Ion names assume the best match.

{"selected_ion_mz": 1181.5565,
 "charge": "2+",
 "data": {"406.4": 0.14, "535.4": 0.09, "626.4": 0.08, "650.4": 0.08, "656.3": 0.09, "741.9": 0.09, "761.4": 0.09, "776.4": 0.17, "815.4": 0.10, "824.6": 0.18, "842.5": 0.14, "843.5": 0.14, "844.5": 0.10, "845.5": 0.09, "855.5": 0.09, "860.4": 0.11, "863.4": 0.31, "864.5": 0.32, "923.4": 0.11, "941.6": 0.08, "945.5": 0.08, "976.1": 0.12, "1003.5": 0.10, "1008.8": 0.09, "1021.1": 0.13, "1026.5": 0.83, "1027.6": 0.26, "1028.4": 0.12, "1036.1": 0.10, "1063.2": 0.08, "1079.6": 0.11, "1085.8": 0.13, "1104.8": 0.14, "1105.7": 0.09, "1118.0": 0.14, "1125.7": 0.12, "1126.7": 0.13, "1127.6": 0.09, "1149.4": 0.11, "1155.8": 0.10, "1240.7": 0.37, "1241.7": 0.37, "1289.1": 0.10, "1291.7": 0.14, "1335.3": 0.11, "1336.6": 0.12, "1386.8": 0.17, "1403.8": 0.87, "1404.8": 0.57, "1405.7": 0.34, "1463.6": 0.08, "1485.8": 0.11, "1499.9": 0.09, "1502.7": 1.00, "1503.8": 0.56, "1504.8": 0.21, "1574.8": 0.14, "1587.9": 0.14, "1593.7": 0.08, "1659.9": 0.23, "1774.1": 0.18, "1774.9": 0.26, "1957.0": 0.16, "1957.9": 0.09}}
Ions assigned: y14 at 1502.7 | y13 at 1403.8 | y10 at 1026.5 | y13 isotope at 1404.8 | y14 isotope at 1503.8 | y12 at 1240.7 | y12 isotope at 1241.7 | y9 at 863.4 | y10 isotope at 1027.6 | y8 at 776.4 | b19 at 1957.0 | y4 at 406.4 | b9-H2O at 842.5 | y11 at 1125.7 | b13 at 1336.6 | b9 at 860.4 | y14-NH3 at 1485.8 | y20-H2O++ at 1036.1 | b8 at 761.4 | b19 isotope at 1957.9 | b10-H2O at 941.6
Match: SSVESVDGVVYDVYSNANASTAK
Match confidence: strong
Mods: none
Chemical formula: C100H156N26O40
Calculated mass: 2361.0972 Da
Precursor mass error: +0.5 ppm
Matched intensity: 54%
Observed mass: 2361.098 Da

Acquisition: The study covers Bathymodiolus thermophilus and Bathymodiolus azoricus. Digestion: trypsin. Fragment m/z values are accurate only to about 0.5.